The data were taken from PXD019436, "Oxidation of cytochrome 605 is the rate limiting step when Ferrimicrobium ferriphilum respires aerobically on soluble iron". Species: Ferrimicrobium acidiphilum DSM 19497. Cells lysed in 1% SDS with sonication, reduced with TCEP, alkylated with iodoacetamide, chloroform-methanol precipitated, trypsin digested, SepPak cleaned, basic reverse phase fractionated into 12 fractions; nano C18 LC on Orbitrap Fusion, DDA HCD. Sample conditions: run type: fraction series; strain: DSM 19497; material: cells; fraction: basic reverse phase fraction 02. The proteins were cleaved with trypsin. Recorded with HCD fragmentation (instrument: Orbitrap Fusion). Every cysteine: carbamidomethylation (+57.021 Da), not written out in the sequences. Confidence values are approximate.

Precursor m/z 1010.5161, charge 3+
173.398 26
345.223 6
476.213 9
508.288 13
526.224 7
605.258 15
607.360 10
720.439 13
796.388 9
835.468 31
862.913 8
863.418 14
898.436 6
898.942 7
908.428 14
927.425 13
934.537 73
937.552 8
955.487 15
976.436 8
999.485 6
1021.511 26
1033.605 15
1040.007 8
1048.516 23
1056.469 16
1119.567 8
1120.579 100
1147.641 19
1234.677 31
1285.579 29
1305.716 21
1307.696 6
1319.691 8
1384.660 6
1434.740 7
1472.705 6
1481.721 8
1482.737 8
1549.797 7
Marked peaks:
* 345.223 = y3 +AVR
* 508.288 = y4 +Y
* 607.360 = y5 +V
* 720.439 = y6 +I
* 835.468 = y7 +D
* 934.537 = y8 +V
* 1033.605 = y9 +V
* 1147.641 = y10 +N
* 1234.677 = y11 +S
* 1305.716 = y12 +A
* 955.487 = y17++
* 526.224 = b5
* 908.428 = b8 +PWV
* 1021.511 = b9 +I
* 1120.579 = b10 +V
* 862.913 = b15++
* 898.436 = b16++ +A
* 1048.516 = b19++ +SNV
* 476.213 = PTYN internal
* 605.258 = PTYNE internal
* 863.418 = b15++ isotope
* 898.942 = b16++ isotope
Top candidate: TASEHPWVIVPTYNEASNVVDIVYAVR
Certainty: 99%
Mods: none | Formula: C138H209N35O42 | Error: -1.0 ppm | Intensity explained: 72% | Bonds covered: 14 of 26 | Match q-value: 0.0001 | Protein: Undecaprenyl-phosphate mannosyltransferase (FEAC_23820, A0A0D8FRK5) | Residues: 4-30 | Taxon: Ferrimicrobium acidiphilum | Neutral mass: 3028.526 Da | Order not shown by the fragments: T1-H5, P6-V8, P11-E15, A25-R27